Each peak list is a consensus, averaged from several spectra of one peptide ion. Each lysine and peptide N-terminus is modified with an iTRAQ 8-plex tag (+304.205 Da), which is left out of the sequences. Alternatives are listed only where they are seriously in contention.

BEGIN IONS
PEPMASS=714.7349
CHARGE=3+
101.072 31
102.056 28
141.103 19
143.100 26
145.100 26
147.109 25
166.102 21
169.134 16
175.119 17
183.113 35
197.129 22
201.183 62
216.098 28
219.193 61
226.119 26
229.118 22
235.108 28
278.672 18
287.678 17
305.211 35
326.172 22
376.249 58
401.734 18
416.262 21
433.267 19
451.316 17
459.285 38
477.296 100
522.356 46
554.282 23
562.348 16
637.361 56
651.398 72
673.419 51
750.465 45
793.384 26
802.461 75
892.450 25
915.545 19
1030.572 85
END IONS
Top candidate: ATPVELDFSQVEKA 99%
Modified residues: only the fixed ones | Formula: C82[13C]14H156N22[15N]2O30 | Backbone bonds with an ion: 9 of 13 | Protein match: Transcription termination/antitermination protein NusG (nusG, P0AFG0) | Location: 168-181
What each peak is: y2 = 522.356, y3 = 651.398, y4 = 750.465, b1 = 376.249, b2 = 477.296, b4 = 673.419, b5 = 802.461, b6 = 915.545, b7 = 1030.572, b2-H2O = 459.285, int. PV-CO = 169.134, int. PV = 197.129, int. SQ = 216.098, int. VE = 229.118, int. FS = 235.108, int. PVE = 326.172, int. PVELD = 554.282, int. EK = 562.348, imm. Q = 101.072, imm. E = 102.056, cleaved tag = 305.211

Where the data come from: Sample source (organism): Escherichia coli. Frag. method: HCD.